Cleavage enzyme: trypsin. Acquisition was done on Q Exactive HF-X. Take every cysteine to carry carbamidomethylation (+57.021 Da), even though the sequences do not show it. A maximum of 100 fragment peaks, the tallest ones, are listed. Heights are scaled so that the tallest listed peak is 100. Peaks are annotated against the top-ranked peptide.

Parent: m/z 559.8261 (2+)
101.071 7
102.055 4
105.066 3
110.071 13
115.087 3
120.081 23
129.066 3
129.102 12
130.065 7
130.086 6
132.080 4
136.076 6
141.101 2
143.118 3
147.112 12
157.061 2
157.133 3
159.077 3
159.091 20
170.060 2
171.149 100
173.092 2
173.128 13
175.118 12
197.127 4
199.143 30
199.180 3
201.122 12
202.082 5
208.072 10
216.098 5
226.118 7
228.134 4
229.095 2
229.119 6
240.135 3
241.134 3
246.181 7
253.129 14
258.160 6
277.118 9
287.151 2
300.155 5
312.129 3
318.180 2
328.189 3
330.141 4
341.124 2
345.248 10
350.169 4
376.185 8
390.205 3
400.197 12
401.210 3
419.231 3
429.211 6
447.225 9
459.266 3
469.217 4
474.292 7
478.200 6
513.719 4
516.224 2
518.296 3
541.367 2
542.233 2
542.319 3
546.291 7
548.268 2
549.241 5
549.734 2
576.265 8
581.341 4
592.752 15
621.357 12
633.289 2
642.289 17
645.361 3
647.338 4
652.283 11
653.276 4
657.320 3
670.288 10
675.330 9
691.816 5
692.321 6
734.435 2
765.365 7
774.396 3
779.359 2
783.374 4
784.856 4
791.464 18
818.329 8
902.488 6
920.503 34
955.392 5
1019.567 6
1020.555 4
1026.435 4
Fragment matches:
102.055 → immonium E
120.081 → immonium F
129.102 → y1-H2O
130.086 → y1-NH3
147.112 → y1
171.149 → a2
199.143 → b2
246.181 → y2
300.155 → int EGL
318.180 → int GLF
328.189 → b3
345.248 → y3
376.185 → int FEV
447.225 → int EGLF
474.292 → y4
621.357 → y5
645.361 → b6
734.435 → y6
774.396 → b7
791.464 → y7
902.488 → y8-H2O
920.503 → y8
1019.567 → y9
Proposed sequence: VVEGLFEVVK (confident)
Chemical formula: C53H87N11O15; Calculated mass: 1117.6383 Da; Explained intensity: 43%; Cleavages seen: 9 of 9; Measured neutral mass: 1117.638 Da; Order taken from the database: none